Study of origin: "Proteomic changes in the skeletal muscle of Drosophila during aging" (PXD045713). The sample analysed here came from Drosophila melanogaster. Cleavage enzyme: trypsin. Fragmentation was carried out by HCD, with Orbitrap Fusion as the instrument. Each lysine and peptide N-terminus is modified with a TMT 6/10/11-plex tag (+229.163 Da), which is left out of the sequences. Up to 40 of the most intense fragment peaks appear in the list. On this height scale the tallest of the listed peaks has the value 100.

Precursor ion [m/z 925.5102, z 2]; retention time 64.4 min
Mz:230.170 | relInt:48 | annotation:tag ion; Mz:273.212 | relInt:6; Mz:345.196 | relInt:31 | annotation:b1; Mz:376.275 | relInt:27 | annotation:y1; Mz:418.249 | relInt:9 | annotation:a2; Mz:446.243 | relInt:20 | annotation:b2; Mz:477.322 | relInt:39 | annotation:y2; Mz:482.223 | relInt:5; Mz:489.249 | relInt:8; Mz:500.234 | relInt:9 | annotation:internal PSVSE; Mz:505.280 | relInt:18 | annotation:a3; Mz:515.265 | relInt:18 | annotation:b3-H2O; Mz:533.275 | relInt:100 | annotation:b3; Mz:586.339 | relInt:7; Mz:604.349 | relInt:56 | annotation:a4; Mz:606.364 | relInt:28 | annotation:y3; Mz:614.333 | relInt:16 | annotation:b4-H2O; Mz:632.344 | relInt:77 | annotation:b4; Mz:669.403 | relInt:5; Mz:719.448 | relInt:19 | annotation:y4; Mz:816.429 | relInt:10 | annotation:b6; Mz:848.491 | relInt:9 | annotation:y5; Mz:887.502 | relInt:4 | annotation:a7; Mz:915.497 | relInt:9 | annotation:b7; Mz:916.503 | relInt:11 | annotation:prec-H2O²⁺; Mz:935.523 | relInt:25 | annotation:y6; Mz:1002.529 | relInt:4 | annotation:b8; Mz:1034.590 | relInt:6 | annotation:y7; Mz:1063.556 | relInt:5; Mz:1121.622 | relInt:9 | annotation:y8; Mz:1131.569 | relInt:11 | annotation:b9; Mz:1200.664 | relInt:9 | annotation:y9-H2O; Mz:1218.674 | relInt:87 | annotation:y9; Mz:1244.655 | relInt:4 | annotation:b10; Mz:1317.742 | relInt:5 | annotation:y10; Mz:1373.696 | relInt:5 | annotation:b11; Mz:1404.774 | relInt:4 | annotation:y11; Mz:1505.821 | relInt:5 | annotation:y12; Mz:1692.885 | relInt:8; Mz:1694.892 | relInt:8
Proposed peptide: DTSVPSVSEIETK [secure]
Mods: only the fixed ones
Elemental formula: C74[13C]8H138N16[15N]2O29
Cleavages seen: 12 of 12
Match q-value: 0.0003
Protein's organism: Drosophila melanogaster
Precursor neutral mass: 1849.006 Da